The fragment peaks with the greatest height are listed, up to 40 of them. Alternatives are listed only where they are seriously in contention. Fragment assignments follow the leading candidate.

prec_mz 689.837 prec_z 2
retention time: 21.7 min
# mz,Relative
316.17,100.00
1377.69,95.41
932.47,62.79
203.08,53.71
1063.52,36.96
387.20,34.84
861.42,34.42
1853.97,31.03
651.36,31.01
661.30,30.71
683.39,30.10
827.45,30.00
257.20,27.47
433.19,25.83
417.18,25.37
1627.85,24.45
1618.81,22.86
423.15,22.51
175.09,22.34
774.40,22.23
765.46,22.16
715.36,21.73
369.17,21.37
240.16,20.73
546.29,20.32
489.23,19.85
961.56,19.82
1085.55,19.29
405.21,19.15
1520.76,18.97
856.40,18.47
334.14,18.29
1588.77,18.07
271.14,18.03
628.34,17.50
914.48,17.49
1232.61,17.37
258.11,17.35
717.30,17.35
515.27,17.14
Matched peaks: 546.29 is y5, 774.40 is y7 +LD, 861.42 is y8 +S, 932.47 is y9 +A, 1063.52 is y10 +M, 203.08 is b2 +MA, 316.17 is b3 +L, 1232.61 is b12, 175.09 is a2
Candidate sequences:
1) MALMASLDAEKAQ (confidence 0.99)
PTMs: none
Elemental formula: C57H99N15O20S2
Calculated mass: 1377.6632 Da
Matched intensity: 32%
Bond coverage: 7 of 12
Order taken from the database: M1-A2, L7-D8, A9-A12

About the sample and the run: Biological source: Homo sapiens. Conditions of this sample: run type: fraction series; strain: IHW09052; material: HLA-homozygous B lymphoblastoid cells; medium: RPMI with 15% fetal bovine serum and sodium pyruvate; extract: HLA-DQ-bound peptides (SPVL3 antibody affinity eluate); fraction: RP-HPLC fraction 21. Undigested sample; no protease applied. The instrument used was TripleTOF 5600.